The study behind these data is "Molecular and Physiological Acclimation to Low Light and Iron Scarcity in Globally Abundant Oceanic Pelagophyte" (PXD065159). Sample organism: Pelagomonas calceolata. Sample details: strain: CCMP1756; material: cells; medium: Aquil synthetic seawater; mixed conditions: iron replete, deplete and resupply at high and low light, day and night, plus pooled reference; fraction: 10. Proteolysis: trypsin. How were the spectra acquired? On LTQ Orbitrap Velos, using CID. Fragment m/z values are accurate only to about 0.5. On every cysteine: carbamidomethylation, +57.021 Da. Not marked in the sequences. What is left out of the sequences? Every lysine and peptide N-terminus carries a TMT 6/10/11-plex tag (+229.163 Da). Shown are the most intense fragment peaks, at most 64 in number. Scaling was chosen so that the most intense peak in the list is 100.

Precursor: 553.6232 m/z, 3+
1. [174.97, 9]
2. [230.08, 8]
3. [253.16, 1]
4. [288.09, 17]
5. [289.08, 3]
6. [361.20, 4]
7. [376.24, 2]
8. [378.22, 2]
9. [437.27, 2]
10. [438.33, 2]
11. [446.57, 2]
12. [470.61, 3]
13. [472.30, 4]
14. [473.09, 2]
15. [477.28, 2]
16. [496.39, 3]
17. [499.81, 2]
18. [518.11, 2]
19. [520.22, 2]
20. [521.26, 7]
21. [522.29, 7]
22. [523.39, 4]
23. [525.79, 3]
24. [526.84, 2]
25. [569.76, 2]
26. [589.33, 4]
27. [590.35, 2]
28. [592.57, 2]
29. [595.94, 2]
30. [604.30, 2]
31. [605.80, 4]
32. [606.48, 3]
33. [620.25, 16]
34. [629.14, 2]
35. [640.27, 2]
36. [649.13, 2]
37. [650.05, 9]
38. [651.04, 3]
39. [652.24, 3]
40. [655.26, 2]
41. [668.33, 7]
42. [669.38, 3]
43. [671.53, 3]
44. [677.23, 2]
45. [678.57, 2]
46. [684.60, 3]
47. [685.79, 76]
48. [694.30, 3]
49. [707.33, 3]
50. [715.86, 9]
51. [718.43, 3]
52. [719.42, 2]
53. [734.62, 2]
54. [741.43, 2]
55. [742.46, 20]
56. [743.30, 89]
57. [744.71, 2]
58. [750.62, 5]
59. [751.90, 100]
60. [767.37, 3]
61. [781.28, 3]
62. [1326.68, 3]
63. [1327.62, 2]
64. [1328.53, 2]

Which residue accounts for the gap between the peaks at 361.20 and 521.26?
The match is cysteine (C) with carbamidomethylation: gap 160.06, residue mass 160.03.

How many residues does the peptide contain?
9 residues.

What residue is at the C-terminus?
R = arginine.

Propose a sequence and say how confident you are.
MCFVNKMDR
Confidence: near certain, 99%

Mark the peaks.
[(174.97, "y1+"), (361.20, "b1+"), (496.39, "y6++"), (521.26, "b2+"), (620.25, "b6++"), (640.27, "a3+"), (650.05, "y8++"), (668.33, "b3+"), (669.38, "b3+ iso1"), (685.79, "b7++"), (743.30, "b8++"), (767.37, "b4+")]

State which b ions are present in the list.
b1, b2, b3, b4, b6, b7 and b8.